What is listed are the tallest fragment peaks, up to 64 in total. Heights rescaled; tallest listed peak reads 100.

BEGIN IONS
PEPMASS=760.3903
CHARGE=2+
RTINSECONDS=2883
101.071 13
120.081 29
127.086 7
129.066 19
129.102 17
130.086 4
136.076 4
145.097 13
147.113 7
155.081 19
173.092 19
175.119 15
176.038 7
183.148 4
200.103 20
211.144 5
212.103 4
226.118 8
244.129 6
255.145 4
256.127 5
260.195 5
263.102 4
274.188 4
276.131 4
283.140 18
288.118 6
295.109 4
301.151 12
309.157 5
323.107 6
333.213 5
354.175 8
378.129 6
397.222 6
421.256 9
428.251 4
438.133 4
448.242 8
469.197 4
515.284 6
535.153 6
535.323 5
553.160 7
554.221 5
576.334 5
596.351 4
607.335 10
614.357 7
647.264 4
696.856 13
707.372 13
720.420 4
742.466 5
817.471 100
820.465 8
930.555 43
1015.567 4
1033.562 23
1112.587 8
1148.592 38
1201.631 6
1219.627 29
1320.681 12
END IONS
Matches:
- GAATADCLPIWFVR [almost certain, 99%]
PTMs: none
Molecular formula: C70H106N18O18S
Monoisotopic mass: 1518.7653 Da
Explained intensity: 69%
Bond coverage: 12 of 13
Observed mass: 1518.766 Da
Residues the ladder does not order: G1-A2
Marked peaks: 175.119 (y1), 274.188 (y2), 421.256 (y3), 607.335 (y4), 720.420 (y5), 817.471 (y6), 930.555 (y7), 1033.562 (y8), 1148.592 (y9), 1219.627 (y10), 1320.681 (y11), 129.066 (b2), 200.103 (b3), 301.151 (b4), 283.140 (b4-H2O), 354.175 (b5-H2O), 101.071 (a2), 145.097 (int. AT-CO), 155.081 (int. AT-H2O), 173.092 (int. AT), 183.148 (int. LP-CO), 211.144 (int. LP), 226.118 (int. AAT-H2O), 244.129 (int. AAT), 288.118 (int. TAD), 397.222 (int. PIW), 120.081 (immonium F)

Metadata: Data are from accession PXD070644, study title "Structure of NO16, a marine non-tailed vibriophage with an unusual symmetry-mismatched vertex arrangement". The study covers Vibrio anguillarum and Elsinorevirus NO16. Proteins were digested with trypsin. Note that the data were acquired on Orbitrap Exploris 240 with HCD fragmentation.